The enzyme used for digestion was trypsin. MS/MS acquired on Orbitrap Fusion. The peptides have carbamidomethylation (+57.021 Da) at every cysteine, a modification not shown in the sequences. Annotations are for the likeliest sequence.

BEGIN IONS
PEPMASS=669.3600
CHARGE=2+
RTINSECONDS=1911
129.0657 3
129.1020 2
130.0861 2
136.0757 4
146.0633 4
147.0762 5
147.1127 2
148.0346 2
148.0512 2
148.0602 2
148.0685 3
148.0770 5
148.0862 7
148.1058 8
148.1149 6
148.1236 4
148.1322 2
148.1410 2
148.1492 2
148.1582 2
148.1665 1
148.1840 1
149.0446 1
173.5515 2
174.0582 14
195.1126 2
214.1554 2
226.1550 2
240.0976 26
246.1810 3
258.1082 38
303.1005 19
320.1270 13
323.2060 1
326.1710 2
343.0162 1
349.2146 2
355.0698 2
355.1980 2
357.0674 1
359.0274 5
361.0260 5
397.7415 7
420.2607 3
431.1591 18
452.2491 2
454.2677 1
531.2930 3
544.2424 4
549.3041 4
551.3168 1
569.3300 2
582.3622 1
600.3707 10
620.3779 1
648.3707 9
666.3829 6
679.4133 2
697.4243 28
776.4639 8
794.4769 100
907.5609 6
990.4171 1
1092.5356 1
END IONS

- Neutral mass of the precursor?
  A neutral mass of 1336.705 Da follows from (m/z − 1.00728) × 2.

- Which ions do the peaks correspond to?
  y7 (794.4769); int EQ (258.1082); y6 (697.4243); int EQ-H2O (240.0976); b2 (303.1005); b3 (431.1591); b1 (174.0582); y5 (600.3707); int PPPKEV (648.3707); y7-H2O (776.4639); y7^2+ (397.7415); y8 (907.5609); int PPPKE (549.3041); a1 (146.0633); b4 (544.2424); int PPPK (420.2607); y2 (246.1810); y6-H2O (679.4133); y1-H2O (129.1020); int PKE (355.1980); int PK (226.1550); y6^2+ (349.2146); int PP (195.1126); y1 (147.1127); y1-NH3 (130.0861); int PPKE (452.2491); int PPK (323.2060); y5-H2O (582.3622); int PKEV (454.2677); b9 (1092.5356); int PPKEV (551.3168)

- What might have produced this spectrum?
  [Acetyl]-MEQIPPPKEVK (confident)

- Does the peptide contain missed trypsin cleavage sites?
  1, C-terminal to K8.

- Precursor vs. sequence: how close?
  m/z (calc) = 669.3603; error = -0.5 ppm.

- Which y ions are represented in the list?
  y1, y2, y5, y6, y7 and y8.